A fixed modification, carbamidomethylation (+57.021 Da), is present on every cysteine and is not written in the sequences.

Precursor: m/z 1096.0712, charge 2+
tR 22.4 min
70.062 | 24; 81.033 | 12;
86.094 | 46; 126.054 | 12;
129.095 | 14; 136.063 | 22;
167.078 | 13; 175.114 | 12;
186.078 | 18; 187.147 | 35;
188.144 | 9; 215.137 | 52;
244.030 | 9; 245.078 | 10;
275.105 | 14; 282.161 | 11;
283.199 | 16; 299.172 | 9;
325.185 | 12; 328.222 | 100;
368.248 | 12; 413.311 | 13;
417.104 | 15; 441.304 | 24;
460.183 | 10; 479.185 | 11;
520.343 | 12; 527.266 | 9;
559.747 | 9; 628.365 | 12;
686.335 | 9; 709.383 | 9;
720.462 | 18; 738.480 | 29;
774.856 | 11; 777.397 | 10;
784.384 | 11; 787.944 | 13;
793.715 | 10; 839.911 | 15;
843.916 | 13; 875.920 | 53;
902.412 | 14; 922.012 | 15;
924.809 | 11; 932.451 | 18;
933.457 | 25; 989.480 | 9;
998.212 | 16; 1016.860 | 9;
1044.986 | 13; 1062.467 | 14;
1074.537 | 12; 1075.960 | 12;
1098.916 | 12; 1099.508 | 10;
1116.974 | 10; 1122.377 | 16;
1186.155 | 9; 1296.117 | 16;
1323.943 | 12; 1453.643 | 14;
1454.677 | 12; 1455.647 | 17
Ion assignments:
immonium P	70.062
immonium L/I	86.094
a2	187.147
b2	215.137
int(PLN)	325.185
b3	328.222
a4	413.311
b4	441.304
b5-H2O	520.343
b7-H2O	720.462
b7	738.480
y13-H2O++	774.856
y15-CH4SO++	843.916
y15++	875.920
y16++	932.451
y12	1453.643
Suggested sequence: TLILPSLPLNSADEM[Oxidation]YELR [60%]

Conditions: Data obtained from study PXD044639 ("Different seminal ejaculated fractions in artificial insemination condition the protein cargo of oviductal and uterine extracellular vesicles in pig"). Source organism: Sus scrofa domesticus. Sows were inseminated with one of three cumulative boar ejaculate fractions (F1 sperm-rich fraction; F2 F1 plus intermediate fraction; F3 F2 plus post-sperm-rich fraction) or left non-inseminated as controls, with five sows per group. Six days later, extracellular vesicles were isolated from oviductal and uterine flushings and their protein cargo was profiled. These runs appear to be oviductal samples, with the four groups coded A–D. Proteins were cut into peptides with trypsin. Fragmentation used: CID.